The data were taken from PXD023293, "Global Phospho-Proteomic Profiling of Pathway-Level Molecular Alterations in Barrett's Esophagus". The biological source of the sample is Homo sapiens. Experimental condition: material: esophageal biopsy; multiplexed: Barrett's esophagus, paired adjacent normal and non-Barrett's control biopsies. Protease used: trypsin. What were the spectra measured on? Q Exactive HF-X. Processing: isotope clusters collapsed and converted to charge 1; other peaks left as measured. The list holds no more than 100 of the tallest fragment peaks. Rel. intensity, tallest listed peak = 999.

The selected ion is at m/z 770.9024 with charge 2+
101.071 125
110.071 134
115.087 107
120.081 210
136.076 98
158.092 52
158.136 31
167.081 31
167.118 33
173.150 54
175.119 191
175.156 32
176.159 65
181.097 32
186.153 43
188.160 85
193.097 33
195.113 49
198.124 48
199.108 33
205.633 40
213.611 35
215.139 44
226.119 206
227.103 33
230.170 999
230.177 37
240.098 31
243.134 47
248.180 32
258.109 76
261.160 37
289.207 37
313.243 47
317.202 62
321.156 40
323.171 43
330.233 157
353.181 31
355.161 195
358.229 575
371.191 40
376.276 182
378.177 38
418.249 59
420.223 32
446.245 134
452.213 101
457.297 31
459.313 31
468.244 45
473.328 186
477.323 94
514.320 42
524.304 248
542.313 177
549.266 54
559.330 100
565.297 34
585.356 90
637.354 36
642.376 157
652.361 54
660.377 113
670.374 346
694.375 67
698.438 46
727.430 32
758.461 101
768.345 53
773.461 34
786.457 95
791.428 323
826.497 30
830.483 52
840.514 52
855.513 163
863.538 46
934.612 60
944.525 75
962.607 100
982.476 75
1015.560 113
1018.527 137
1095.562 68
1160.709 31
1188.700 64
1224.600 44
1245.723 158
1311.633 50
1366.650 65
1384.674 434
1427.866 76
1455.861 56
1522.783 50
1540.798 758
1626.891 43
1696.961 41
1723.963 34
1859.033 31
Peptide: [TMT6plex]-SELTLGNAMGYR
Estimated confidence: 0.99
Modifications: a TMT 6/10/11-plex tag on the N-terminus | Precursor error: -1.0 ppm | Explained intensity: 31% | Bond coverage: 9 of 11 | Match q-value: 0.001 | Species: Homo sapiens | Specificity: one end was not made by the enzyme | Order taken from the database: M9-Y11
Annotated peaks: 136.076 (immonium Y); 158.092 (y1-17); 175.119 (y1); 230.170 (tag ion); 289.207 (a1); 317.202 (b1); 321.156 (y2-17); 378.177 (y3-17); 418.249 (a2); 446.245 (b2); 559.330 (b3); 660.377 (b4); 768.345 (y7); 773.461 (b5); 830.483 (b6); 944.525 (b7); 982.476 (y9); 1015.560 (b8); 1095.562 (y10); 1224.600 (y11); 1540.798 (prec)